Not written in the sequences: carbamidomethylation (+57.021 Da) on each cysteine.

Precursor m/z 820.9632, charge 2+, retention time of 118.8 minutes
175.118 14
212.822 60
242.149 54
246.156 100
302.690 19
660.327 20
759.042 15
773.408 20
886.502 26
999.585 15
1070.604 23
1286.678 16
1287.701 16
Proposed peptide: AAVLSEALLLADLDAR (very high)
Modifications: none
Calculated monoisotopic mass: 1639.9145 Da
Precursor error: -1.6 ppm
Matched intensity: 72%
Backbone bonds with an ion: 9 of 15
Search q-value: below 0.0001
Neutral mass: 1639.912 Da
Ions assigned: 175.118: y1, 242.149: b3, 246.156: y2, 660.327: y6, 773.408: y7, 886.502: y8, 999.585: y9, 1070.604: y10, 1286.678: y12

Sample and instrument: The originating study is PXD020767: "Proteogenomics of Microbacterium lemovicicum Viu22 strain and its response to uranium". organism=Microbacterium sp. LEw-1055. Conditions of this sample: strain: Viu22. The protease used was trypsin. Instrument used: Q Exactive HF.